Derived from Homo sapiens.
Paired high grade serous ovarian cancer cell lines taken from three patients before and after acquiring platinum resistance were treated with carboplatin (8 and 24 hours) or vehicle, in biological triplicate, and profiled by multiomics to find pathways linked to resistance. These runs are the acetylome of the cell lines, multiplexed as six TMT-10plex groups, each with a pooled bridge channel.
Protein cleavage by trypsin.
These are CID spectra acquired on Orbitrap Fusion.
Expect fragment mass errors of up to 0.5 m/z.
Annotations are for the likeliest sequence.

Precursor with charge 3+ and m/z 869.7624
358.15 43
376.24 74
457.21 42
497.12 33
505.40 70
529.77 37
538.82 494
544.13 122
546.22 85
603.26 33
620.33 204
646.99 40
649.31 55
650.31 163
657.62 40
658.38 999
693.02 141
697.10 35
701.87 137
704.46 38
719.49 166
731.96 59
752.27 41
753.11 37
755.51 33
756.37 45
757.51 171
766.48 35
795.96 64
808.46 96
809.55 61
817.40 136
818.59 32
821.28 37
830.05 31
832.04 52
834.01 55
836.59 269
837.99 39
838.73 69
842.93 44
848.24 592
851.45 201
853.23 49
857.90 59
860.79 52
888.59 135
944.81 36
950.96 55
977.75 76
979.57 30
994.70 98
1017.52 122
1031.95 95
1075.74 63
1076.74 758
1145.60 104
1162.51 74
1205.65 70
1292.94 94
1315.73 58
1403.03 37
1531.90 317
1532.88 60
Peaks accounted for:
- 376.24: y(1) +K[TMT6plex]
- 505.40: y(2) +E
- 620.33: y(3) +D
- 719.49: y(4) +V
- 848.24: y(5) +E
- 979.57: y(6) +M
- 1076.74: y(7) +P
- 538.82: y(7)++
- 1205.65: y(8) +E
- 646.99: y(9)++ +S
- 731.96: y(10)++ +K[Acetyl]
- 795.96: y(11)++ +Q
- 704.46: b(4)
- 817.40: b(5) +I
- 888.59: b(6) +A
- 1017.52: b(7) +E
- 1145.60: b(8) +Q
- 1315.73: b(9) +K[Acetyl]
- 658.38: b(9)++
- 701.87: b(10)++ +S
- 1531.90: b(11) +E
- 766.48: b(11)++
- 994.70: b(15)++
- 851.45: y(12)-H2O++
- 693.02: b(10)-H2O++
- 757.51: b(11)-H2O++
- 818.59: b(5) M+1
- 1532.88: b(11) M+1
Shortlist:
1. [TMT6plex]-EETDIAEQK[Acetyl]SEPMEVDEK[TMT6plex] 0.99
PTMs: a TMT 6/10/11-plex tag on the N-terminus, acetylation on K9 and a TMT 6/10/11-plex tag on K18; Molecular formula: C104[13C]8H181N23[15N]2O43S; Calculated monoisotopic mass: 2606.2675 Da; Protein match: CREB-binding protein (CREBBP, Q92793); Protein positions: 1034-1051; Protein's organism: Homo sapiens; Precursor neutral mass: 2606.265 Da; Order not fixed by the main ion series: E1-D4